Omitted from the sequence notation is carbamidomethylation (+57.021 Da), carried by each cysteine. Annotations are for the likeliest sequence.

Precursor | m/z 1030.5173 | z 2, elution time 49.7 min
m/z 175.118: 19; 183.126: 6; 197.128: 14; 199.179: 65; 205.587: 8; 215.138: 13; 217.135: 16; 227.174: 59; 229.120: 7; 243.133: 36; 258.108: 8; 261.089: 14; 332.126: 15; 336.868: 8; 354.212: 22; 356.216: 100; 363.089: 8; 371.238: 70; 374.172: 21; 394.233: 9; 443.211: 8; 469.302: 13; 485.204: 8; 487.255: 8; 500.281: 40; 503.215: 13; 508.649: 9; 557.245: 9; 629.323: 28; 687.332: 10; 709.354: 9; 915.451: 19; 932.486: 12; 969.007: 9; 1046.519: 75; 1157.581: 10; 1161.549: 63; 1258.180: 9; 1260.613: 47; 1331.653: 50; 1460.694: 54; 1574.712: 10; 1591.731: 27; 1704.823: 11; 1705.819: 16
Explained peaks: y1 (175.118) | internal PV (197.128) | a2 (199.179) | internal IE-CO (215.138) | b2 (227.174) | internal IE (243.133) | internal ME (261.089) | internal MEA (332.126) | y3-NH3 (354.212) | b3 (356.216) | y3 (371.238) | internal ELM (374.172) | b4 (469.302) | internal IELM (487.255) | y4 (500.281) | internal ELME (503.215) | y5 (629.323) | y7-NH3 (915.451) | y7 (932.486) | y8 (1046.519) | y9 (1161.549) | y10 (1260.613) | y11 (1331.653) | y12 (1460.694) | y13-NH3 (1574.712) | y13 (1591.731) | y14 (1704.823) | y14 isotope (1705.819)
Assignment: IIELMEAVDNW[+3.9949]IEEPVR
Assignment confidence: high
Theoretical neutral mass: 2059.0296 Da
Error: -4.6 ppm
Cleavages seen: 13 of 16
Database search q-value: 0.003
Species: Flavobacterium johnsoniae

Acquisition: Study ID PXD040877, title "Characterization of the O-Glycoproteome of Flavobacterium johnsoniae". Organism of origin: Flavobacterium johnsoniae UW101. Experimental condition: strain: UW101; material: soluble fraction; extract: SDS-PAGE gel bands, trypsin digest. Protein digestion was performed with trypsin. Instrument for these spectra: Orbitrap Fusion Lumos.